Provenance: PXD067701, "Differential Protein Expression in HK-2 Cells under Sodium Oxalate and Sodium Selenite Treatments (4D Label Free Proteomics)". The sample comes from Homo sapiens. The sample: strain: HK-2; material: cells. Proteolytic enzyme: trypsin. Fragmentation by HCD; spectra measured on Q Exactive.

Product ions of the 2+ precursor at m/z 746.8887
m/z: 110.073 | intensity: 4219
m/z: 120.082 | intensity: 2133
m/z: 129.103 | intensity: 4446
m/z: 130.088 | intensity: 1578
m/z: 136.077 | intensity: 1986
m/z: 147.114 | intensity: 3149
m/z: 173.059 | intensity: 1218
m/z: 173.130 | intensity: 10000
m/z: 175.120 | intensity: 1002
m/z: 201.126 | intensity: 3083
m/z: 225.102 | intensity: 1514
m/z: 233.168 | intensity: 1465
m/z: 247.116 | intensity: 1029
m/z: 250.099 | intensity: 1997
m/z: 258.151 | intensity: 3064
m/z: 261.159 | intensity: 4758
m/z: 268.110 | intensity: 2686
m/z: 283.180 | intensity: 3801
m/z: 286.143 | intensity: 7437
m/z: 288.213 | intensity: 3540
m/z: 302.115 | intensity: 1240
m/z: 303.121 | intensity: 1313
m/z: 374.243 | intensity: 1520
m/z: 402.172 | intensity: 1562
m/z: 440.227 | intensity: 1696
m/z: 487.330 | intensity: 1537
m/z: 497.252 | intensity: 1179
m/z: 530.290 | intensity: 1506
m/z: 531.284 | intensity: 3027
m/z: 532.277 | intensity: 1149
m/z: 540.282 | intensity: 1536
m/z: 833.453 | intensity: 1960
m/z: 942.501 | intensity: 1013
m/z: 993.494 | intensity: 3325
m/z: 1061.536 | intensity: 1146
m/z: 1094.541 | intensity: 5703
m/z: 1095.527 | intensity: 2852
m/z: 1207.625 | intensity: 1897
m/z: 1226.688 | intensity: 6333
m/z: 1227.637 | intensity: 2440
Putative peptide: DGLLTC[Carbamidomethyl]C[Carbamidomethyl]SVLINK
ID confidence: very strong
Modified residues: carbamidomethylation on C6 and carbamidomethylation on C7
Formula: C62H109N17O21S2
Monoisotopic mass: 1491.7425 Da
Share of listed intensity explained: 40%
Bond coverage: 9 of 12
Source protein: N(G),N(G)-dimethylarginine dimethylaminohydrolase 1 (DDAH1, O94760)
Position in protein: 269-281
Taxon: Homo sapiens
Neutral mass: 1491.763 Da
Matched peaks: 129.103 = y1-H2O; 130.088 = y1-NH3; 147.114 = y1; 173.059 = b2; 258.151 = a3; 261.159 = y2; 286.143 = b3; 374.243 = y3; 487.330 = y4; 497.252 = y8^2; 833.453 = y7; 993.494 = y8; 1094.541 = y9; 1207.625 = y10